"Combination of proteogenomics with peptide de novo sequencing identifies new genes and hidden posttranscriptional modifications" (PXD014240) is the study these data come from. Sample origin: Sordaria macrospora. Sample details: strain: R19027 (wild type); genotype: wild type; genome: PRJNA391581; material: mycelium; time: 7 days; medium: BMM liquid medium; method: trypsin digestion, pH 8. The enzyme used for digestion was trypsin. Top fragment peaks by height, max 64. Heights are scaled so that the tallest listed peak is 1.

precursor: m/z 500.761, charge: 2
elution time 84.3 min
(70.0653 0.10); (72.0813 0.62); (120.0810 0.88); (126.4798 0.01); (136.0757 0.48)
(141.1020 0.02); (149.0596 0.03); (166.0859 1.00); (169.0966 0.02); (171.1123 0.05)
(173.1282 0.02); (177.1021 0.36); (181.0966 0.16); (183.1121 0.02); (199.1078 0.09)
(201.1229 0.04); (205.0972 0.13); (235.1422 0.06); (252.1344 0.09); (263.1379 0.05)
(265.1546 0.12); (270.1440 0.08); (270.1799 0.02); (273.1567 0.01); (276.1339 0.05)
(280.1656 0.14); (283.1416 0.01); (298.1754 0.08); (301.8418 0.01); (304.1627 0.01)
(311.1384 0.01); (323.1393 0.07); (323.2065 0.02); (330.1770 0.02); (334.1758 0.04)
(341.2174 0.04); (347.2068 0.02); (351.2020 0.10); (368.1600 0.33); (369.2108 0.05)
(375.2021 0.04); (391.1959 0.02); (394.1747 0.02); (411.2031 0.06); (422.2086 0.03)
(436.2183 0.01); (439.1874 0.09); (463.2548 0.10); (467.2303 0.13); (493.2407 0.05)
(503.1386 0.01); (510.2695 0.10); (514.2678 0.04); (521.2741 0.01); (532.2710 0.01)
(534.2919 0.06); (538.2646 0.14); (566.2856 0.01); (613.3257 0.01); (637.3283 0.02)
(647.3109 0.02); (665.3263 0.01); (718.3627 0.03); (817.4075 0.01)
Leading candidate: GFYVAPTVF
Match probability: 0.98
Lower-ranked matches: none
PTMs: none
Monoisotopic mass: 999.5066 Da
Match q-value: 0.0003
Protein: aldehyde dehydrogenase (NAD(+)) (SMACR_06449, A0A8S8ZH80)
Protein positions: 426-434
Termini: one end was not made by the enzyme
Stretches of unproven order: G1-F2, P6-T7
Fragment annotation: 166.0859 y1 +F, 265.1546 y2 +V, 463.2548 y4 +PT, 534.2919 y5 +A, 205.0972 b2 +GF, 368.1600 b3 +Y, 467.2303 b4 +V, 538.2646 b5 +A, 177.1021 a2, 510.2695 a5, 141.1020 internal AP-CO, 169.0966 internal AP, 171.1123 internal VA, 173.1282 internal TV-CO, 181.0966 internal PT-H2O, 183.1121 internal TV-H2O, 199.1078 internal PT, 201.1229 internal TV, 235.1422 internal YV-CO, 252.1344 internal APT-H2O, 263.1379 internal YV, 270.1440 internal APT, 280.1656 internal PTV-H2O, 283.1416 internal FY-CO, 298.1754 internal PTV, 311.1384 internal FY, 334.1758 internal YVA, 369.2108 internal VAPT, 70.0653 imm. P, 72.0813 imm. V, 120.0810 imm. F, 136.0757 imm. Y